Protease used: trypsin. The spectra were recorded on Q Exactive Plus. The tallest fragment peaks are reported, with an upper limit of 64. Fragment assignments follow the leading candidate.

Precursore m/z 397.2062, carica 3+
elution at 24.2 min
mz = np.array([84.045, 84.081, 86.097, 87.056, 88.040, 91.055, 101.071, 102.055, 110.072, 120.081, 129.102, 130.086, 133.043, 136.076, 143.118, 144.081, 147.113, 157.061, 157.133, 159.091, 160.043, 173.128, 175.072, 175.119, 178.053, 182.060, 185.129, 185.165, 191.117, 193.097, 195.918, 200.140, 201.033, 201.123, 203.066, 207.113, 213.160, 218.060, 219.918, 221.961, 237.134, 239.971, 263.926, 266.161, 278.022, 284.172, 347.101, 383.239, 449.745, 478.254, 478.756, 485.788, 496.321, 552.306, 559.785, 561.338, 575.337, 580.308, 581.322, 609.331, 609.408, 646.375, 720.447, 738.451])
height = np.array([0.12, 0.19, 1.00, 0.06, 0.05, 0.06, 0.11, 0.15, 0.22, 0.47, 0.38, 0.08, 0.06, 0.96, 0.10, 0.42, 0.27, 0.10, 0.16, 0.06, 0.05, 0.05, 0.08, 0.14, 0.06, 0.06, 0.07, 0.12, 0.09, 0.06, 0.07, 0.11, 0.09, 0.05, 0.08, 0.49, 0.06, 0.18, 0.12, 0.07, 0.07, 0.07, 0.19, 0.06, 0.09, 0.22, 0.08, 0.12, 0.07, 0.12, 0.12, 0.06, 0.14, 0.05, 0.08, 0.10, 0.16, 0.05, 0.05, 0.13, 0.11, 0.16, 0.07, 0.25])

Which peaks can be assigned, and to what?
mz,ion
84.045,immonium E-H2O
84.081,immonium K-NH3
86.097,immonium L/I
102.055,immonium E
110.072,immonium H
129.102,y1-H2O
130.086,y1-NH3
133.043,immonium C(cam)
136.076,immonium Y
147.113,y1
185.165,internal LV-CO
207.113,a2
213.160,internal LV
218.060,internal GC[Carbamidomethyl]
237.134,internal VH
266.161,y2-H2O
284.172,y2
347.101,internal GC[Carbamidomethyl]E
383.239,y3
449.745,y7^2+
478.254,y8^2+
478.756,y8^2+ 13C
496.321,y4
559.785,y9^2+
609.408,y5
720.447,y6-H2O
738.451,y6

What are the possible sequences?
{"AYGC[Carbamidomethyl]ELLVHK": "confident"}

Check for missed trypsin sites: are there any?
It has none.